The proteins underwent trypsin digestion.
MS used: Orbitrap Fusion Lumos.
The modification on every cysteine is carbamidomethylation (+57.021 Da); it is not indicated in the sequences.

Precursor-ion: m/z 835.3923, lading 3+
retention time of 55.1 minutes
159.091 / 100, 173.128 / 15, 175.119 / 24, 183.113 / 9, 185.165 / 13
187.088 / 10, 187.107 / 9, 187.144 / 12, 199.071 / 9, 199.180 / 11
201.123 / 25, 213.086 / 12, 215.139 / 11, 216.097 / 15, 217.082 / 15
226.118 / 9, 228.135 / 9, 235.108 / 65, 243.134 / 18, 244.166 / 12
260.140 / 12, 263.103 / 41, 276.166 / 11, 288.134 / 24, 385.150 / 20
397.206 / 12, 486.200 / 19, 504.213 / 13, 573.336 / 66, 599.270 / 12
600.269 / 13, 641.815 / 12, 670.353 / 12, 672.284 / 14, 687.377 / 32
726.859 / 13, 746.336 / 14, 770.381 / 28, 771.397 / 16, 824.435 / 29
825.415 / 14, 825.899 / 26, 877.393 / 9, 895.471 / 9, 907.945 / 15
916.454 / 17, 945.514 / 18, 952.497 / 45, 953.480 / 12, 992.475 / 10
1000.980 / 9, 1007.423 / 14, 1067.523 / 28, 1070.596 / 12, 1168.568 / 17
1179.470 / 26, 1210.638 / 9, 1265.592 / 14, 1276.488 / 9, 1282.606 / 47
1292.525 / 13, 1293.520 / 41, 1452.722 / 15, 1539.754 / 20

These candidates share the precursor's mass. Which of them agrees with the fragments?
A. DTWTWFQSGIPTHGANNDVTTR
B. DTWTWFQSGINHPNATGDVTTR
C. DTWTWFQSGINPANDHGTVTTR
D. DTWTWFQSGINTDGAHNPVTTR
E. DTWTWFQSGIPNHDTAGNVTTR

D, sequence DTWTWFQSGINTDGAHNPVTTR. How many b and y ions does each candidate match? 12 for A, 13 for B, 14 for C, 19 for D and 12 for E.

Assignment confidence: very high, 99%
Assignments:
175.119 y1
276.166 y2
573.336 y5
687.377 y6
824.435 y7
895.471 y8
952.497 y9
1067.523 y10
1168.568 y11
1282.606 y12
641.815 y12(2+)
1452.722 y14
726.859 y14(2+)
1539.754 y15
770.381 y15(2+)
907.945 y17(2+)
1000.980 y18(2+)
217.082 b2
504.213 b4
670.353 y6-NH3
1265.592 y12-NH3
825.415 y16-H2O(2+)
825.899 y16-NH3(2+)
992.475 y18-NH3(2+)
199.071 b2-H2O
385.150 b3-H2O
486.200 b4-H2O
672.284 b5-H2O
173.128 internal VT-CO
183.113 internal VT-H2O
201.123 internal VT
216.097 internal QS
228.135 internal IN
260.140 internal TW-CO
288.134 internal TW
159.091 W immonium